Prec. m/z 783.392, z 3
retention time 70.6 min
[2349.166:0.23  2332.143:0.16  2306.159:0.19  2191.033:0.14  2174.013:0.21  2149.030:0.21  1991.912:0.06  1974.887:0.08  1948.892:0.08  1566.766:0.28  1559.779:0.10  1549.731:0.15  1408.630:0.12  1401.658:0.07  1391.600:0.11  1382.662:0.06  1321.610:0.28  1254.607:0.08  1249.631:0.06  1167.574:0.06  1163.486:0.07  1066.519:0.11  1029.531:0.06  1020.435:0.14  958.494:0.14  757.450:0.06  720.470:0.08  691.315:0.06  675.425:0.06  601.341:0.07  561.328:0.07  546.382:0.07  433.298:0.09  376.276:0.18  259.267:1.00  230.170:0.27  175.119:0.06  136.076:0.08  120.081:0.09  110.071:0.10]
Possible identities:
1. TVWITLSESGRGAAEQMIENR - weak
2. [TMT6plex]-EIGVGEIASISGRYYSM[Oxidation]DR - very weak
More than one peptide fits the precursor and some of the fragments.
Measured neutral mass: 2347.154 Da
Fragment matches, taking the likeliest candidate:
ion	m/z
y1+	175.119
b5+	601.341
y13-NH3+	1401.658
b20+	2174.013

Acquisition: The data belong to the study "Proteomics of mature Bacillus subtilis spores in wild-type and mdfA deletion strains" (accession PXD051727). organism=Bacillus subtilis PY79. The sample: strain: PY79; material: mature spores; extract: high pH reversed-phase peptide fraction; fraction: 1. Protein cleavage by trypsin. Instrument used: Orbitrap Fusion.